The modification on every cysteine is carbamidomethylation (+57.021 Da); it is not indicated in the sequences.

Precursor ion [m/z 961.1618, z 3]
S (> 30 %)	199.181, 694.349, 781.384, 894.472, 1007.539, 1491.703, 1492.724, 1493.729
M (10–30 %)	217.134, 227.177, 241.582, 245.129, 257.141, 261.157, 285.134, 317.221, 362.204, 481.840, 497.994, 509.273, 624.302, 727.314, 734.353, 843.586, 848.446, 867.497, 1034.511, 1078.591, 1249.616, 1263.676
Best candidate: LIQGLDNIGNTTTYNGQALLSGQFTNK - high
PTMs: none; Theoretical neutral mass: 2880.4618 Da; Error: +0.6 ppm; Bond coverage: 10 of 26; Protein's organism: Helicobacter pylori; Order taken from the database: Q3-I8, G9-N15, G16-Q17, A18-L19, G22-Q23, N26-K27
Fragment ions:
mz,ion
199.181,a2
227.177,b2
261.157,y2
362.204,y3
509.273,y4
694.349,y6
781.384,y7
867.497,b8
894.472,y8
1078.591,y10
1263.676,y12

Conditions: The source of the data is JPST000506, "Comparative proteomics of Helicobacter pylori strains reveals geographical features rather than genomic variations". Conditions of this sample: organism: Helicobacter pylori. The enzyme used for digestion was trypsin.